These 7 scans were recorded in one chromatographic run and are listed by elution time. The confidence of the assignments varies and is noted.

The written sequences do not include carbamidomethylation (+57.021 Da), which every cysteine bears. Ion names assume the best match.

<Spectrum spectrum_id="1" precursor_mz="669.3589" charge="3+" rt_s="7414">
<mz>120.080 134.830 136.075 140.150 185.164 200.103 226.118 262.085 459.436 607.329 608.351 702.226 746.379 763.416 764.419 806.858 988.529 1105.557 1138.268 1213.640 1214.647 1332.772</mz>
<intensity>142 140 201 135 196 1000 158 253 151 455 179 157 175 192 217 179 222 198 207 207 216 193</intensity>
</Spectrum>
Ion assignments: y8 = 988.529 | y10 +PQ = 1213.640 | y10++ = 607.329 | y12++ +YD = 746.379 | b2 +AQ = 200.103 | internal PQ = 226.118 | imm(Y) = 136.075 | y10 13C = 1214.647
Possible sequences: {"AQLSIYDPQVTEDQIKR with an M+2 precursor": "fairly high, 85%", "anything else": "very low, 15%"}
Mods: none
Calculated mass: 2003.0324 Da
Protein match: UDP-glucose 6-dehydrogenase (LOC112275958, A9S5J4)
Position in protein: 358-374
Residues whose order the peaks leave open: A1-Q2, L3-I5, Y6-D7, P8-Q9, V10-R17

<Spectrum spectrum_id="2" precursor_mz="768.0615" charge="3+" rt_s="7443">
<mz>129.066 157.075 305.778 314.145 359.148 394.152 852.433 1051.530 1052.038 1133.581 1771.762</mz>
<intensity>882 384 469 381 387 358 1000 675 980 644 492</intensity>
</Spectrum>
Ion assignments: y10 = 1133.581 | y15++ = 852.433 | y21++ = 1051.530 | b2 +AG = 129.066 | b5 +AGG = 314.145 | y21++ 13C = 1052.038
Possible sequences: {"AGAGGGGAVTLQEVALETGEEKEK with an M+1 precursor": "low, 60%", "anything else": "low, 40%"}

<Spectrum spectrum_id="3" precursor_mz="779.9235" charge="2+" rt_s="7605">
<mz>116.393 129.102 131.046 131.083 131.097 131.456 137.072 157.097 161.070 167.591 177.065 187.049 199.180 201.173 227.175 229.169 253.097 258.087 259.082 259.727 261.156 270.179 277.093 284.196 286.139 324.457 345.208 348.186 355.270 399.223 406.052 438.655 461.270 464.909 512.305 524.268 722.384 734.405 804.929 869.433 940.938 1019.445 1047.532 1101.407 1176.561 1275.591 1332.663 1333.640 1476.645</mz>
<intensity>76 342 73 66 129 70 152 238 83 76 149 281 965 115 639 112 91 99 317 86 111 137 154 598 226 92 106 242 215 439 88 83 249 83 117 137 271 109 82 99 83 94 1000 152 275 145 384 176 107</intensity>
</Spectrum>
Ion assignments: y3 +GGK = 261.156 | y4 +S = 348.186 | y5 +L = 461.270 | y8 +SSV = 734.405 | y11 +PSE = 1047.532 | y11++ = 524.268 | y12 +E = 1176.561 | y14 +GV = 1332.663 | b2 +II = 227.175 | b3 +G = 284.196 | b5 +VE = 512.305 | y1-H2O = 129.102 | a2 = 199.180 | internal GV = 157.097 | internal IGV = 270.179 | internal GVE = 286.139 | internal IGVE = 399.223
Possible sequences: {"IIGVEPSESSVLSGGK": "high, 99%"}
Mods: none
Calculated mass: 1557.8250 Da
Protein match: Cysteine synthase (LOC112295490, A0A2K1IZX4)
Position in protein: 275-290
Residues whose order the peaks leave open: P6-E8, S9-V11, G14-K16

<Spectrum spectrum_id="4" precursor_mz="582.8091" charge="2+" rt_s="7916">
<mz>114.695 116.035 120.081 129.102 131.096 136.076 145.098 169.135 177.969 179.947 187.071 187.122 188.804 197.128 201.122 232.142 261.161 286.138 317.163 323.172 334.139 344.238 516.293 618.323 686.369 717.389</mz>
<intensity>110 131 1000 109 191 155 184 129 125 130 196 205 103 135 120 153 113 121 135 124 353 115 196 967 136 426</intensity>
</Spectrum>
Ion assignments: y2 +GR = 232.142 | y6 = 618.323 | y7 +V = 717.389 | b2 +EG = 187.071 | b3 +F = 334.139 | internal SI = 201.122 | internal FL = 261.161 | imm(F) = 120.081
Possible sequences: {"EGFLVGSIEGR with an M+1 precursor": "high, 99%"}
Mods: none
Calculated mass: 1162.5982 Da
Residues whose order the peaks leave open: E1-G2, G6-E9, G10-R11

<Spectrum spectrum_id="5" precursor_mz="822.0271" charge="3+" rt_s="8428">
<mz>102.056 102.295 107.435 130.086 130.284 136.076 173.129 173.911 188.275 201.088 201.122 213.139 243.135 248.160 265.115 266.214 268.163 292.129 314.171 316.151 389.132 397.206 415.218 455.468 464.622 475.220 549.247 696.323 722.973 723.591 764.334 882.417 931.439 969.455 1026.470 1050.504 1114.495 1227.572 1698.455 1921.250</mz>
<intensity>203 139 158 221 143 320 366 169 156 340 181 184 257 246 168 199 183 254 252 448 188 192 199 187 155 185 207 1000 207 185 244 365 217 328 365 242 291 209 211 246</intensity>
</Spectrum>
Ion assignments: y2 +TK = 248.160 | y5 +DDA = 549.247 | y6 +F = 696.323 | y8 +SV = 882.417 | y9 +S = 969.455 | y10 +G = 1026.470 | b2 +EA = 201.088 | b3 +I = 314.171 | y1-NH3 = 130.086 | a1 = 102.056 | internal DGSE = 389.132 | imm(Y) = 136.076
Possible sequences: {"EAIEYQVDGSEDTGSSVFDDATK with an M+1 precursor": "medium, 80%", "EAIEYQ(+0.98)VDGSEDTGSSVFDDATK": "very low, 10%"}
The 1 Da shift has two readings: isotope or deamidation.
Protein match: Uncharacterized protein (LOC112281643, A0A2K1KN72)
Position in protein: 161-183

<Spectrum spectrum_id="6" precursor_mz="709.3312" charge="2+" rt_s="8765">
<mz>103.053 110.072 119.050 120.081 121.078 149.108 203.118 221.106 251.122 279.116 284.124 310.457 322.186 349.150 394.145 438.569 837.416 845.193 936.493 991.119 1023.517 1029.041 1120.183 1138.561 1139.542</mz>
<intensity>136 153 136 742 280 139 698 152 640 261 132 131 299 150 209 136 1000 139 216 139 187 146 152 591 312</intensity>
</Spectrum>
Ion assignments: y2 +FR = 322.186 | y7 = 837.416 | y8 +V = 936.493 | y9 +S = 1023.517 | y10 +D = 1138.561 | b2 +FM = 279.116 | b3 +D = 394.145 | a2 = 251.122 | imm(F) = 120.081
Possible sequences: {"FMDSVGSELEFR with an M+1 precursor": "fairly high, 90%"}
Mods: none
Calculated mass: 1415.6391 Da
Protein match: SnoaL-like domain-containing protein (LOC112294033, A0A2K1J2S5)
Position in protein: 151-162
Residues whose order the peaks leave open: F1-M2, G6-E10, F11-R12

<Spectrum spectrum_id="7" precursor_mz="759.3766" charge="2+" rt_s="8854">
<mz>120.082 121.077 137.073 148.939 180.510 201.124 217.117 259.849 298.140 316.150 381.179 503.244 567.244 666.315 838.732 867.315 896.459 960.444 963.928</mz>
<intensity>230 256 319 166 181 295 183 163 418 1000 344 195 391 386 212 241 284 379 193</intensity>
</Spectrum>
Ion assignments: y3 +SM(+15.99)K = 381.179 | y5 +GE = 567.244 | y6 +V = 666.315 | y8 +FF = 960.444 | b2 +LS = 201.124 | b3 +D = 316.150 | y5-CH4SO = 503.244 | b3-H2O = 298.140 | imm(F) = 120.082
Possible sequences: {"LSDLQFFVGESM(+15.99)K with an M+1 precursor": "high, 99%"}
Mods: oxidation on M12
Calculated mass: 1515.7279 Da
Residues whose order the peaks leave open: L1-S2, L4-Q5, G9-E10, S11-K13

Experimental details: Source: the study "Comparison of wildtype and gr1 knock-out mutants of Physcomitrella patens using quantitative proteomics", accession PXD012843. Sample from Physcomitrium patens. The study asks how loss of the plastid/mitochondrial glutathione reductase GR1 affects the moss proteome and redox balance. Wild-type background (redox sensor line) and gr1 knockout protonema were metabolically labelled with 15N and mixed, under low light or after 1 h of high light, with one label swap per light condition. Enzyme used for proteolysis: trypsin. For these measurements the instrument was Q Exactive and fragmentation was done by HCD.